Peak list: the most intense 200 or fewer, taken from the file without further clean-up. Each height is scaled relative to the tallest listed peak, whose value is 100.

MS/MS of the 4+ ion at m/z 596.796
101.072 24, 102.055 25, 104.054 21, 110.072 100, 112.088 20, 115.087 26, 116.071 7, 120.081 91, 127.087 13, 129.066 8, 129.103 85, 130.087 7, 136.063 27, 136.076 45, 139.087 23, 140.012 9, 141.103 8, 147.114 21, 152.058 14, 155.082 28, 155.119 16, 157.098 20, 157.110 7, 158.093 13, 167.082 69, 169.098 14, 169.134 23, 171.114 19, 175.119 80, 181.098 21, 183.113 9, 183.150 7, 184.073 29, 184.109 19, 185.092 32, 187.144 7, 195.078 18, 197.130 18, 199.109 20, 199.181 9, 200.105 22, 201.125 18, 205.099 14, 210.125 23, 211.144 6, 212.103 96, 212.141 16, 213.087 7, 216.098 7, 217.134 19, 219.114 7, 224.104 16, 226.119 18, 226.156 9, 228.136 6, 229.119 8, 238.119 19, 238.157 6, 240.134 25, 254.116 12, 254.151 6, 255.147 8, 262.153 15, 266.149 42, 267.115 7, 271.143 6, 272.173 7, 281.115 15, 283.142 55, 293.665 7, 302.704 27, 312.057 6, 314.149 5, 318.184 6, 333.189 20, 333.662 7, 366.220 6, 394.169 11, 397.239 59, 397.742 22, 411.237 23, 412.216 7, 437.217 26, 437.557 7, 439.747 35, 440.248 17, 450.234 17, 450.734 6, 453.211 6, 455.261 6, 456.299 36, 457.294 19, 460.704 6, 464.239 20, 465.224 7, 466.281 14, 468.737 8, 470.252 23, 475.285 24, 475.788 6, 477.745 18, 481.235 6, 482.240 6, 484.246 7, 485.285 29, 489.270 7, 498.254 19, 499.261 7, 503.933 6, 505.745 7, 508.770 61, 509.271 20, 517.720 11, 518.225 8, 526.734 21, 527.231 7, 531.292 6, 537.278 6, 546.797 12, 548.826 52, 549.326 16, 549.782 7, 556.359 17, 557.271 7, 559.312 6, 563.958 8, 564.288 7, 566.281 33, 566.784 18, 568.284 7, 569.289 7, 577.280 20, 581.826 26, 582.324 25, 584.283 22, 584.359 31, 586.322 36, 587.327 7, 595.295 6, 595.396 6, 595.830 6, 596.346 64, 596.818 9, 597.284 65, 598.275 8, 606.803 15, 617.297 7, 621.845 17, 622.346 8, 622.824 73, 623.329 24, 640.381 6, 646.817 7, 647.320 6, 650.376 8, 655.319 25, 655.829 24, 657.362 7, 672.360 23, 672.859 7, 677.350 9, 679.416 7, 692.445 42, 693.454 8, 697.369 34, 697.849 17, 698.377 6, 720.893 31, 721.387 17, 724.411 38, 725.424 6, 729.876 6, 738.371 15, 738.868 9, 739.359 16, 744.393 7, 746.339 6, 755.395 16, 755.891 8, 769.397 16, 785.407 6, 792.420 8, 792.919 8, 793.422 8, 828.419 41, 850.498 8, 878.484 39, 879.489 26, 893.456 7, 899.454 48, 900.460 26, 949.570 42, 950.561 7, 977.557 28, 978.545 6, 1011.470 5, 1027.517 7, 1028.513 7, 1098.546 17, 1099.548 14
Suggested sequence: RLSQVAS[+79.9663]PGVPNAQAMLNHASR
Confidence in the match: 99%
Modifications: phosphorylation on S7
Molecular formula: C96H163N34O33PS
Calculated monoisotopic mass: 2383.1580 Da
Protein: Transcriptional activator HAP2 (NCU03033, Q7SGY4)
Location: 141-162
Protein's organism: Neurospora crassa
Observed mass: 2383.155 Da
Stretches of unproven order: R1-Q4, A6-V10
Peak annotations: 101.072 = imm Q | 104.054 = imm M | 110.072 = imm H | 112.088 = imm R-NH3 | 127.087 = b2-NH3++ | 157.110 = y1-H2O | 158.093 = y1-NH3 | 175.119 = y1 | 254.151 = int(PGV) | 262.153 = y2 | 271.143 = int(AQA) | 283.142 = int(PNA) | 314.149 = int(NAQ) | 333.189 = y3 | 411.237 = b8-H3PO4++ | 437.217 = y12+++ | 439.747 = b9-H3PO4++ | 440.248 = b9-H3PO4++ M+1 | 450.234 = y8++ | 450.734 = y8++ M+1 | 470.252 = y4 | 482.240 = int(PNAQA) | 485.285 = b4 | 505.745 = y9-NH3++ | 549.782 = y10++ | 556.359 = a5 | 566.281 = y5-H2O | 584.283 = y5 | 584.359 = b5 | 606.803 = y11++ | 646.817 = y12-NH3++ | 647.320 = y12-NH3++ M+1 | 655.319 = y12++ | 697.369 = y6 | 698.377 = y6 M+1 | 724.411 = b7-H3PO4 | 828.419 = y7 | 878.484 = b9-H3PO4 | 879.489 = b9-H3PO4 M+1 | 899.454 = y8 | 900.460 = y8 M+1 | 977.557 = b10-H3PO4 | 1027.517 = y9 | 1028.513 = y9 M+1 | 1098.546 = y10 | 1099.548 = y10 M+1

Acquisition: Source organism: Neurospora crassa. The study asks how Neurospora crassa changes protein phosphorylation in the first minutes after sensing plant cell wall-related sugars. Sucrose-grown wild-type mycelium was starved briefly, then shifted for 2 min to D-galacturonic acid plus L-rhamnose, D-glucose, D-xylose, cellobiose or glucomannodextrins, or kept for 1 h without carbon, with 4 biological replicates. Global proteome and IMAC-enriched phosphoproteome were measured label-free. Experimental condition: strain: FGSC 2489; genotype: wild type; medium: Vogel's salts, pre-grown on 2% sucrose; treatment: D-galacturonic acid + L-rhamnose; dose: 1 mM each; time: 2 minute; extract: IMAC phosphopeptide enrichment. Proteins were digested with trypsin. The measurements were made on Q Exactive.